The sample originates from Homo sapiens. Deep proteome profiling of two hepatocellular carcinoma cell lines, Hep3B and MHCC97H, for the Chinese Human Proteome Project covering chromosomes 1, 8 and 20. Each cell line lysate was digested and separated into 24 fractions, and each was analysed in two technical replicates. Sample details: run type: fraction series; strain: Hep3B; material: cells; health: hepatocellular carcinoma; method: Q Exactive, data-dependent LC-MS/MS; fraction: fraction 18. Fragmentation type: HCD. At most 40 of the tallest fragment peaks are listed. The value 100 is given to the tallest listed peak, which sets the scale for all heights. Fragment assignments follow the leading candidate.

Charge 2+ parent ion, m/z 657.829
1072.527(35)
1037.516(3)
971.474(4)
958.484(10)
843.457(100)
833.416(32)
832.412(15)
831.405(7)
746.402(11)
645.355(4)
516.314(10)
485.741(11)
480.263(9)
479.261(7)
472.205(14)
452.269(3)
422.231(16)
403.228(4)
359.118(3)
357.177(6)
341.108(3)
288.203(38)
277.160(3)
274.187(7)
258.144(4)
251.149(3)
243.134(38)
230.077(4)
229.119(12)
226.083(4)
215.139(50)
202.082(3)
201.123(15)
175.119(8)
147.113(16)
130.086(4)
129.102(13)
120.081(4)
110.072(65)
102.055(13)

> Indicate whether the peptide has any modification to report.
No, none.

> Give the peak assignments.
175.12 = y1, 288.20 = y2, 403.23 = y3, 516.31 = y4, 645.36 = y5, 746.40 = y6, 843.46 = y7, 422.23 = y7++, 958.48 = y8, 1072.53 = y9, 243.13 = b2, 357.18 = b3, 472.21 = b4, 215.14 = a2, 201.12 = int LD-CO, 202.08 = int ND-CO, 229.12 = int LD, 230.08 = int ND, 341.11 = int END-H2O, 359.12 = int END, 102.06 = immonium E

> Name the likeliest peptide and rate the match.
LENDPTELDLR (almost certain)